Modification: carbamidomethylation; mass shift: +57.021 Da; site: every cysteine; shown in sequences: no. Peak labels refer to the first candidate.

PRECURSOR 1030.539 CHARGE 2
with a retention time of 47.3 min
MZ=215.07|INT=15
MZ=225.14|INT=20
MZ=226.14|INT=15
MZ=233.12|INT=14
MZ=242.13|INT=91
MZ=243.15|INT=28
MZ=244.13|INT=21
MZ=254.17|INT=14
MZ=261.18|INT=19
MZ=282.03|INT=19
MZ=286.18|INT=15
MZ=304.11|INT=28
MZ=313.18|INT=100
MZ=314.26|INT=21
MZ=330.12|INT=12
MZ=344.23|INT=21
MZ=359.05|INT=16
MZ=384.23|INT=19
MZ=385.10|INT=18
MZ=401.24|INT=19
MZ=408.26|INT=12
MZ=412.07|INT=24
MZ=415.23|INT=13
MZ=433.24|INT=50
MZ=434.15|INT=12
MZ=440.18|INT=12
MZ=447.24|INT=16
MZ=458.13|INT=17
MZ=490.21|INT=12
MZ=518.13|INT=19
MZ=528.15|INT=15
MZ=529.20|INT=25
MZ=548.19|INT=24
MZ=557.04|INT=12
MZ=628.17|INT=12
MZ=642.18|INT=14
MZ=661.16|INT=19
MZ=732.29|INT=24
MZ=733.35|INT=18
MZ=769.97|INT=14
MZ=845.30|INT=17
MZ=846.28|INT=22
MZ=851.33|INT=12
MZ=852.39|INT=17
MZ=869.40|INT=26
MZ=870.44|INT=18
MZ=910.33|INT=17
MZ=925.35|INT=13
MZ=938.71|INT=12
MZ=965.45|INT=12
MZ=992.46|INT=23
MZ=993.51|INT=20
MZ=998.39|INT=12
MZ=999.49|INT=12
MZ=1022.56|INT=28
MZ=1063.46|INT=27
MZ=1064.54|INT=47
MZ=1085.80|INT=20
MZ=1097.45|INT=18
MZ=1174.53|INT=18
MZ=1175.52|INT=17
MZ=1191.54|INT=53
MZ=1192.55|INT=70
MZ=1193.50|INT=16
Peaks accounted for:
  304.11 y2 +ER
  433.24 y3 +E
  548.19 y4 +D
  661.16 y5 +L
  732.29 y6 +A
  845.30 y7 +L
  992.46 y8 +F
  1063.46 y9 +A
  1191.54 y10 +Q
  242.13 b2 +IQ
  313.18 b3 +A
  412.07 b4 +V
  642.18 b6 +DD
  869.40 b8 +KV
  1174.53 y10-NH3
  225.14 b2-NH3
  851.33 b8-H2O
  852.39 b8-NH3
  384.23 a4
  434.15 y3 13C
  870.44 b8 13C
Call: IQAVDDKVQAFLALDEER (very strong, 99%)
Modified residues: none | Elemental formula: C90H146N24O31 | Explained intensity: 44% | Backbone bonds with an ion: 13 of 17 | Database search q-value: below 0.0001 | From protein: Glutamyl-tRNA(Gln) amidotransferase subunit A (gatA, O06491) | Position in protein: 33-50 | Organism: Bacillus subtilis | Precursor neutral mass: 2059.063 Da | Stretches of unproven order: I1-Q2, K7-V8, E17-R18

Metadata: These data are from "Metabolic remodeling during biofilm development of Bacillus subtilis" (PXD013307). Sample source (organism): Bacillus subtilis subsp. subtilis NCIB 3610 = ATCC 6051 = DSM 10. The sample: strain: NCIB 3610; material: pellicle biofilm cells; time: 28 h. The proteins had been digested by trypsin. Fragmentation type: HCD. The fragment scans are low resolution (about ±0.5 m/z).